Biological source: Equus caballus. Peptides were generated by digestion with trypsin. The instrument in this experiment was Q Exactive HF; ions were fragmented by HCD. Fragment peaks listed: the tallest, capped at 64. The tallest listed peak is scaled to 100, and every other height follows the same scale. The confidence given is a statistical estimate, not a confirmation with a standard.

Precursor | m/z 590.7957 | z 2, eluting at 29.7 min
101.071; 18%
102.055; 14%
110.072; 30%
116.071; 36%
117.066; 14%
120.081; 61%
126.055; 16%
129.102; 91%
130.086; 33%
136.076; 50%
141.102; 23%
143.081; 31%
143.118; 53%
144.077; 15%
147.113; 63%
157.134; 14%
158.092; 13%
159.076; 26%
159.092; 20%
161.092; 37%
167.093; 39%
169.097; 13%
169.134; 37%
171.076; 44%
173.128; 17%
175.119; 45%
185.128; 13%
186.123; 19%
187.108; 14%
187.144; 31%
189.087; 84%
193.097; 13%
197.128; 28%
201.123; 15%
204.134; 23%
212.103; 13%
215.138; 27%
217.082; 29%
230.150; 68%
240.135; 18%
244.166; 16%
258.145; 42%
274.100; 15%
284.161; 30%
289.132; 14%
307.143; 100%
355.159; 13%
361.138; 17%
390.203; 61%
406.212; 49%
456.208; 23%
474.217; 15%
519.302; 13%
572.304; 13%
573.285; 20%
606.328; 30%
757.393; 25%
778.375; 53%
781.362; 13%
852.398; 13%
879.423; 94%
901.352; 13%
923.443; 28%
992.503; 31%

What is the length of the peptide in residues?
It contains 10 residues.

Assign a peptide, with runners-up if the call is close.
STLTD[Carbamidomethyl]SLVC[Carbamidomethyl]K [90%]

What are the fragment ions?
129.102: y1-H2O, 130.086: y1-NH3, 147.113: y1, 161.092: a2, 171.076: b2-H2O, 189.087: b2, 284.161: b3-H2O, 289.132: y2-H2O, 307.143: y2, 361.138: int. TD[Carbamidomethyl]S, 406.212: y3, 474.217: int. LTD[Carbamidomethyl]S, 606.328: y5, 778.375: y6, 879.423: y7, 992.503: y8

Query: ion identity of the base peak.
Identity of m/z 307.143: y2 - the last 2 residues (CK), charge 1+.

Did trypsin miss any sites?
Zero.

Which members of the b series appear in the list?
b2.